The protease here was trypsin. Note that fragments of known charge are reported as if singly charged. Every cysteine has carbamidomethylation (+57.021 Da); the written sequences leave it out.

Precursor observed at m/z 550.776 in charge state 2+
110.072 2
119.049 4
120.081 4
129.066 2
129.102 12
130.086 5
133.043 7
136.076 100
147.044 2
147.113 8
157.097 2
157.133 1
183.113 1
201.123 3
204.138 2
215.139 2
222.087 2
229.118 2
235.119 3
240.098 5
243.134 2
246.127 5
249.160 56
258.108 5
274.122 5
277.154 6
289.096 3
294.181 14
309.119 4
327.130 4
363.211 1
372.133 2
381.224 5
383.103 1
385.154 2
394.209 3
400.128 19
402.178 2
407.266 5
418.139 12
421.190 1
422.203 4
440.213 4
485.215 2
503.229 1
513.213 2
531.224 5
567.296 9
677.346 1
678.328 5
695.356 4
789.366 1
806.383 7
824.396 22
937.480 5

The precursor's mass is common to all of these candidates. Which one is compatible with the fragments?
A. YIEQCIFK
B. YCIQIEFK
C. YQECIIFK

YIEQCIFK, candidate A.

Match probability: 99%
Peaks accounted for:
m/z 136.076: Y immonium
m/z 249.160: a2
m/z 824.396: y6
m/z 400.128: int. EQC-H2O
m/z 294.181: y2
m/z 129.102: y1-H2O
m/z 418.139: int. EQC
m/z 567.296: y4
m/z 147.113: y1
m/z 806.383: y6-H2O
m/z 133.043: C(cam) immonium
m/z 277.154: b2
m/z 937.480: y7
m/z 130.086: y1-NH3
m/z 274.122: int. CI
m/z 258.108: int. EQ
m/z 407.266: y3
m/z 240.098: int. EQ-H2O
m/z 678.328: y5-NH3
m/z 246.127: int. CI-CO
m/z 531.224: int. IEQC
m/z 695.356: y5
m/z 120.081: F immonium
m/z 289.096: int. QC
m/z 402.178: int. QCI
m/z 215.139: int. IE-CO
m/z 243.134: int. IE
m/z 421.190: int. CIF
m/z 789.366: b6-H2O